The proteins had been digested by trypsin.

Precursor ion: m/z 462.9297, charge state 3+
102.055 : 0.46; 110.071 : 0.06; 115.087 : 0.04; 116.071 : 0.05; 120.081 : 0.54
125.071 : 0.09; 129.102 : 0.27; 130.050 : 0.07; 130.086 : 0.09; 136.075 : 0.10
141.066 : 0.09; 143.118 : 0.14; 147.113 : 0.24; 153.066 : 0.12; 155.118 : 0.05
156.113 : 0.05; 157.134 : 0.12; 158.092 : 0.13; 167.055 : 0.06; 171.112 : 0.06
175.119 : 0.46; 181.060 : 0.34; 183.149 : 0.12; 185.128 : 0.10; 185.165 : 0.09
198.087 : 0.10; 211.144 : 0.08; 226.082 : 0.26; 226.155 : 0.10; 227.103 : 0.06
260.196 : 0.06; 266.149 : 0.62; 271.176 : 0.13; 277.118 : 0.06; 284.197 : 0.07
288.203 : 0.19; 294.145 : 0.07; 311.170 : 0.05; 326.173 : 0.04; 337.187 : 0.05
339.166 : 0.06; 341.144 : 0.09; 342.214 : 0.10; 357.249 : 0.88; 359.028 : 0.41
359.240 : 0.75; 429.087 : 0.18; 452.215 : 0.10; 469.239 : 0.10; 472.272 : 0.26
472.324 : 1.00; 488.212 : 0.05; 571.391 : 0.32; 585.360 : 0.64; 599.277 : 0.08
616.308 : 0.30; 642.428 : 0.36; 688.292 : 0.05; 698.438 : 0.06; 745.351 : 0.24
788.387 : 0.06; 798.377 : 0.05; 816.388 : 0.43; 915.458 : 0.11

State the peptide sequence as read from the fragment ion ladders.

Charge 3+ and m/z 462.9297 put the neutral mass of the precursor at 1385.767 Da.

y ions read from the C-terminal end; the starting point is water plus a proton (19.018):
y1 175.119: +156.101 = R
y2 288.203: +113.084 = L/I
y3 359.240: +71.037 = A
y4 472.324: +113.084 = L/I
y5 571.391: +99.067 = V
y6 642.428: +71.037 = A
From the last y ion to the whole peptide (MH+): 744.35 = a stretch that the mass alone does not identify

The b series goes from the N-terminus, and its starting value is a proton (1.007):
b2 226.155: +225.148 = a gap that could be K + P
b4 469.239: +243.084 = a gap that could be D + Q, or E + N, or G + W
b5 616.308: +147.069 = F
b6 745.351: +129.043 = E
b7 816.388: +71.037 = A
b8 915.458: +99.070 = V

So far the sequence reads <225.148><243.084>FEAVLALR, with masses in place of the unread parts. Leu and Ile weigh the same, so both are written L.

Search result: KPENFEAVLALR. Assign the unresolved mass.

225.148: KP, 225.148 by calculation
243.084: EN, 243.086 by calculation
Calculated mass 1385.767 Da; observed 1385.767 Da.

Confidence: 99%
Ion assignments: 102.06: E immonium, 120.08: F immonium, 143.12: internal AV-28, 157.13: internal LA-28, 158.09: y1-17, 171.11: internal AV, 175.12: y1, 185.13: internal LA, 226.16: b2, 227.10: internal PE, 271.18: y2-17, 277.12: internal FE, 284.20: internal AVL, 288.20: y2, 337.19: b3-18, 341.14: internal PEN, 342.21: y3-17, 359.24: y3, 452.22: b4-17, 469.24: b4, 472.32: y4, 488.21: internal PENF, 571.39: y5, 599.28: b5-17, 616.31: b5, 642.43: y6, 688.29: internal PENFEA, 745.35: b6, 798.38: b7-18, 816.39: b7, 915.46: b8